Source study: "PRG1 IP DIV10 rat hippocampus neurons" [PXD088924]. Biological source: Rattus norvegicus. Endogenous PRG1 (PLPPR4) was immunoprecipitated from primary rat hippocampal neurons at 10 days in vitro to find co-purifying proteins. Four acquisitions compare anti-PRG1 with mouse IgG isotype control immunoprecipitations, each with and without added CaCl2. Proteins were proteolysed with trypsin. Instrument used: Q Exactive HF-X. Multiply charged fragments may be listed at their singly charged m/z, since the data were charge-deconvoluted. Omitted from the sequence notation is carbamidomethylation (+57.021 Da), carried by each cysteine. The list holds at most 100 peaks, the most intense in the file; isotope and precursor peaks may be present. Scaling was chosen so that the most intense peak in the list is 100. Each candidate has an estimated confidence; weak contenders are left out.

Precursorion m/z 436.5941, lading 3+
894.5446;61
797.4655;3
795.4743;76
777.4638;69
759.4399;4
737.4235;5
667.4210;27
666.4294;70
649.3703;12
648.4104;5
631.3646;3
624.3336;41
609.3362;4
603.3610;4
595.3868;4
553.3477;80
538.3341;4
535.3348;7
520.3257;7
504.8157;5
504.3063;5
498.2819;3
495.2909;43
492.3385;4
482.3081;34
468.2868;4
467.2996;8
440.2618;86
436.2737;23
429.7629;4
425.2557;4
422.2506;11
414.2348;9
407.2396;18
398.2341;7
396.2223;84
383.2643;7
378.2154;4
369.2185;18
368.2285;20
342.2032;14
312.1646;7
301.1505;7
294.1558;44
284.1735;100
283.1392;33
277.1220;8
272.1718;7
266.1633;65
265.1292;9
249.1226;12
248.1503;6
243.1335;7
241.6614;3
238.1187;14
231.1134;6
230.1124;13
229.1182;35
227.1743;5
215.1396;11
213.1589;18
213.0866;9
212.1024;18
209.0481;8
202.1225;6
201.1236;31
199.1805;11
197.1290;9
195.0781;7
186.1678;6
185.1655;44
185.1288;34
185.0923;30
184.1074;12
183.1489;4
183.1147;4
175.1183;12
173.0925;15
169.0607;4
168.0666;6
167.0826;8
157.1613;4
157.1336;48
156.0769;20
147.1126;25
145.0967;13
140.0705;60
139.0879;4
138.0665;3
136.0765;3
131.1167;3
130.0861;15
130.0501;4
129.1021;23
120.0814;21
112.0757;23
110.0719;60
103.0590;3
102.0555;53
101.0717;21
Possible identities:
1. SPVDVSKIPLPR | fairly high
Error: -0.3 ppm; Matched intensity: 10%; Backbone bonds with an ion: 5 of 11; Source protein: [histone H3]-trimethyl-L-lysine(9) demethylase (Kdm4a, A0ABK0LWS9); Species: Rattus norvegicus; Order taken from the database: S1-P2, V3-K7, P9-L10
Ions assigned: 167.0826: b2-H2O | 175.1183: y1 | 185.0923: b2 | 241.6614: y4^2 | 272.1718: y2 | 368.2285: y3-NH3 | 482.3081: y4 | 504.3063: y9-NH3^2 | 553.3477: y10-H2O^2 | 595.3868: y5